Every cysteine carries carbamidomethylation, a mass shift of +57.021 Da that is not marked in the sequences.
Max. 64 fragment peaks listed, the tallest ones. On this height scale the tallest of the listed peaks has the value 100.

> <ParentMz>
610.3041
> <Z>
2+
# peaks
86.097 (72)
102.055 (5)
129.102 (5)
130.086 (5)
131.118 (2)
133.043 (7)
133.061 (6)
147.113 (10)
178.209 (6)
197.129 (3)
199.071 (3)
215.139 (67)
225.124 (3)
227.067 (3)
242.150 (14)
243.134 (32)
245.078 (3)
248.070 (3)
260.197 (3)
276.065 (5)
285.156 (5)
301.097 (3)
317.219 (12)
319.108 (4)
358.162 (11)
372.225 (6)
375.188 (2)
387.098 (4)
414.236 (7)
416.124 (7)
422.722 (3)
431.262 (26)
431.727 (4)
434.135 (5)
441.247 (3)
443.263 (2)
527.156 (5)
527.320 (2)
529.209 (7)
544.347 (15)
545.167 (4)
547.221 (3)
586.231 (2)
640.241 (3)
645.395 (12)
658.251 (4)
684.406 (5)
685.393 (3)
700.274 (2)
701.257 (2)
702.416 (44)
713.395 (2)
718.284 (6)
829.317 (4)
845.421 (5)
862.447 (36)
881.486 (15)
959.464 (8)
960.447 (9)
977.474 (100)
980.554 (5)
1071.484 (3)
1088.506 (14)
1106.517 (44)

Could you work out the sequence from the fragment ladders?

The precursor has m/z 610.3041 and charge 2+, which gives a neutral mass of 1218.594 Da.

y ions read from the C-terminal end; the starting point is water plus a proton (19.018):
y1 147.113: +128.095 = K
y2 260.197: +113.084 = L/I
y3 317.219: +57.022 = G
y4 431.262: +114.043 = N
y5 544.347: +113.085 = L/I
y6 645.395: +101.048 = T
y7 702.416: +57.021 = G
y8 862.447: +160.031 = C(+57.02)
y9 977.474: +115.027 = D
y10 1106.517: +129.043 = E
Spacing between the final y ion and MH+: 113.08 = L/I

The b series is read from the N-terminus and starts from a proton (1.007):
b2 243.134: +242.127 = tentatively E + L/I, or K + N, order unknown
b3 358.162: +115.028 = D

Match: IEDCGTINGIK, calculated mass 1218.591 Da. Telling L from I takes more than these masses.

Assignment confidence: 0.99
Identified fragments: 86.097: Imm-L/I | 102.055: Imm-E | 129.102: y(1)-18 | 130.086: y(1)-17 | 133.043: Imm-C(cam) | 147.113: y(1) | 215.139: a(2) | 225.124: b(2)-18 | 227.067: int ED-18 | 243.134: b(2) | 245.078: int ED | 248.070: int DC-28 | 260.197: y(2) | 276.065: int DC | 285.156: int ING | 301.097: int CGT-18 | 317.219: y(3) | 319.108: int CGT | 358.162: b(3) | 414.236: y(4)-17 | 422.722: y(8)-18^2 | 431.262: y(4) | 431.727: y(8)^2 | 434.135: int DCGT | 527.320: y(5)-17 | 544.347: y(5) | 645.395: y(6) | 658.251: b(6)-18 | 684.406: y(7)-18 | 685.393: y(7)-17 | 702.416: y(7) | 845.421: y(8)-17 | 862.447: y(8) | 959.464: y(9)-18 | 977.474: y(9) | 1088.506: y(10)-18 | 1106.517: y(10)